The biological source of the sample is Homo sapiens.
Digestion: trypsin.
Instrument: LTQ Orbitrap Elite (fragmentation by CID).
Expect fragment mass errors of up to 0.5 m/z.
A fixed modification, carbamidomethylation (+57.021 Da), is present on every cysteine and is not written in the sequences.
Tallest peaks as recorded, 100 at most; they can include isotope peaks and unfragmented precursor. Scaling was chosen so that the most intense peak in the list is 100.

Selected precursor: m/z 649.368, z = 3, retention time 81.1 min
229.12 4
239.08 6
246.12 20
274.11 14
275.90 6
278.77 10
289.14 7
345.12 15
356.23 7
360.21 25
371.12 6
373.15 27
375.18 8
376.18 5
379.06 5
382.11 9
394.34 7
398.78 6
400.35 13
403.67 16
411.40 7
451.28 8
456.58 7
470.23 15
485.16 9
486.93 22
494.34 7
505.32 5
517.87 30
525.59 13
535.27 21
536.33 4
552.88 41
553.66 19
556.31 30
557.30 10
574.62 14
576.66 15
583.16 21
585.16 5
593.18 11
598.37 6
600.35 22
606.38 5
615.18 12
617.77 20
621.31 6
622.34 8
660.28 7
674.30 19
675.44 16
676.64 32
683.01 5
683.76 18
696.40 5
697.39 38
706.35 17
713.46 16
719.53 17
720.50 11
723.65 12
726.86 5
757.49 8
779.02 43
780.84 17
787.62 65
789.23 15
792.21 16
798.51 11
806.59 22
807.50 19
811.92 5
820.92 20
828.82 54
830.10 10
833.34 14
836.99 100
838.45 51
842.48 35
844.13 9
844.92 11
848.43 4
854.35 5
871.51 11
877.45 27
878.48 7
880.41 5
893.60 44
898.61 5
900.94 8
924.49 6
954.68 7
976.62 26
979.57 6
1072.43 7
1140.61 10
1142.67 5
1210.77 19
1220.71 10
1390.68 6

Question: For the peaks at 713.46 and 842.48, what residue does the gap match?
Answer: The spacing comes out at 129.02. That corresponds to glutamate (E), residue mass 129.04.

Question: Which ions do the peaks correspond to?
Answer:
836.99: y15++
787.62: y14++
838.45: b15++
893.60: y16++
552.88: y10++
842.48: b7
556.31: y5
373.15: b3
877.45: y8
976.62: y9
360.21: y6++
600.35: b5
806.59: y7
535.27: b9++
246.12: a2
719.53: y6
713.46: b6
345.12: a3
470.23: b4-NH3
274.11: b2
525.59: y14+++
400.35: y3
278.77: y5++
1140.61: b10
557.30: y5 iso1
878.48: y8 iso1
1390.68: b12

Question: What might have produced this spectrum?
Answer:
  CLVNLIEKVASYGVKPR (confidence 99%)

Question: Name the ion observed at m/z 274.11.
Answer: For m/z 274.11, the assignment is b2: the first 2 residues (CL), charge 1+.

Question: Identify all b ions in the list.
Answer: b2, b3, b5, b6, b7, b9, b10, b12 and b15.

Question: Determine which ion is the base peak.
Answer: m/z 836.99 = y15++; the last 15 residues (VNLIEKVASYGVKPR), charge 2+.

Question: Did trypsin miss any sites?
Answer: 1 found, after K8.